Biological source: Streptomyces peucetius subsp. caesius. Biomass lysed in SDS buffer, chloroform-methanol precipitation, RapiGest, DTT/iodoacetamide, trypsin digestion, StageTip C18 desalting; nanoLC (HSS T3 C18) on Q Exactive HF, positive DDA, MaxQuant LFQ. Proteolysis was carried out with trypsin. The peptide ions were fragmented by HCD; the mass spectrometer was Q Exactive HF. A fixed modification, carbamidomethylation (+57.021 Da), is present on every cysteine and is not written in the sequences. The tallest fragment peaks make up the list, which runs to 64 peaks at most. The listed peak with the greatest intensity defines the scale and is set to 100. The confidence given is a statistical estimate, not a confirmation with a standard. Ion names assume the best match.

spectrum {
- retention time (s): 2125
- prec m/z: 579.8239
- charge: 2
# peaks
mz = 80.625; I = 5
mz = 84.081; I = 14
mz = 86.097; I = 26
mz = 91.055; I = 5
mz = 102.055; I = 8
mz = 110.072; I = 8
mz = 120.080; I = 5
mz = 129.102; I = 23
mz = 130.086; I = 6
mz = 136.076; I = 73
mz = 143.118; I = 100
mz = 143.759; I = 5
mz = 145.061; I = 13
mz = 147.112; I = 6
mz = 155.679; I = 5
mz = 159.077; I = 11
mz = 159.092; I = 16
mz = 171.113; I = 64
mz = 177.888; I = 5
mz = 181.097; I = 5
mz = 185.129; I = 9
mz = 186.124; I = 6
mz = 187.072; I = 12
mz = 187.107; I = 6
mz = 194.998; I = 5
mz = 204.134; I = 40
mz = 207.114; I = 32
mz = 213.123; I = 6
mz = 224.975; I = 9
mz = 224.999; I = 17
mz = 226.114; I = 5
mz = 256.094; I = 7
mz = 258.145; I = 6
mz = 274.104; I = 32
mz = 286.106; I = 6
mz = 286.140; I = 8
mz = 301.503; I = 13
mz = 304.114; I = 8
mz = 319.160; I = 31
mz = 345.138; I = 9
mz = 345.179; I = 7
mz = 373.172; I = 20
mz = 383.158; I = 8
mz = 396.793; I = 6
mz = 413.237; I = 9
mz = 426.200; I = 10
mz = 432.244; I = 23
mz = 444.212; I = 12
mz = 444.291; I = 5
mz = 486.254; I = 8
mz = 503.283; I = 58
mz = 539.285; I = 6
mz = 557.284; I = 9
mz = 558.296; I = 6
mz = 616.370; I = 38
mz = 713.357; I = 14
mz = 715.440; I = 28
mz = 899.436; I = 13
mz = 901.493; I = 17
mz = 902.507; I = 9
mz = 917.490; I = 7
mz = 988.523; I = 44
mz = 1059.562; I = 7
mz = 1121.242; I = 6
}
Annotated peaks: [(147.112, "y(1) +K"), (204.134, "y(2) +G"), (319.160, "y(3) +D"), (432.244, "y(4) +L"), (503.283, "y(5) +A"), (616.370, "y(6) +L"), (715.440, "y(7) +V"), (901.493, "y(9) +GE"), (988.523, "y(10) +S"), (1059.562, "y(11) +A"), (171.113, "b(2) +VA"), (258.145, "b(3) +S"), (444.212, "b(5) +GE"), (129.102, "y(1)-H2O"), (130.086, "y(1)-NH3"), (186.124, "y(2)-H2O"), (187.107, "y(2)-NH3"), (486.254, "y(5)-NH3"), (426.200, "b(5)-H2O"), (143.118, "a(2)"), (145.061, "SG internal"), (159.077, "AS internal"), (185.129, "LA internal"), (187.072, "GE internal"), (256.094, "SGE-H2O internal"), (274.104, "SGE internal"), (286.140, "GEV internal"), (345.138, "ASGE internal"), (373.172, "SGEV internal"), (413.237, "EVLA internal"), (84.081, "K-NH3 immonium"), (86.097, "L/I immonium"), (102.055, "E immonium")]
Interpretation: VASGEVLALDGK
Assignment confidence: 50%
Not ruled out: VASGEVIALDGK, probability 50%
Neutral mass: 1157.633 Da